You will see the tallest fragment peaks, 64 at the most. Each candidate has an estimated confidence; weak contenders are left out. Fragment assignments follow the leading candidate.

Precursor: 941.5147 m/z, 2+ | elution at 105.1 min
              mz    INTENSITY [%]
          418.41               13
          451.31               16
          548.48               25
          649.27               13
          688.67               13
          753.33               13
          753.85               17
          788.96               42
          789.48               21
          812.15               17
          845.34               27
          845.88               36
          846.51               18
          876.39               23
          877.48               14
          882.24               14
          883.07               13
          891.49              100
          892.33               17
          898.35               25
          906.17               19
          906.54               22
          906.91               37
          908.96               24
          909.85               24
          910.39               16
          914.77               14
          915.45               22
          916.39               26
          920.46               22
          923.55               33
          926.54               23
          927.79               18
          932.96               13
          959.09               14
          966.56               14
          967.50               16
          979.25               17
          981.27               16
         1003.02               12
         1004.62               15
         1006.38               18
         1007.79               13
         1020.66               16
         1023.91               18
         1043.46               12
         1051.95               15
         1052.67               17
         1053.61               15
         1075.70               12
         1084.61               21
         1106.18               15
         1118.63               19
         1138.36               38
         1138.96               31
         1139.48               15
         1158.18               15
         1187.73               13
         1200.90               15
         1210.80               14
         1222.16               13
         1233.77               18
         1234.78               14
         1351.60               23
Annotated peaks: 876.39 y(7), 1118.63 y(9), 1233.77 y(10), 649.27 b(3), 1006.38 b(6), 1234.78 y(10) M+1
Candidate: (tmtpro)-TQDDIETVLQLFR, probability 0.65
Precursor neutral mass: 1881.015 Da

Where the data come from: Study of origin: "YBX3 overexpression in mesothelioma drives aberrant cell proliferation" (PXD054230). Sample from Homo sapiens. Recorded for this sample: material: cultured cells; mixed conditions: mesothelioma patient-derived cell lines 7T, 8T, 13T and healthy primary control cells. The digestion used trypsin. Fragment spectra were generated by CID and measured on Orbitrap Fusion Lumos. Fragment m/z values are accurate only to about 0.5.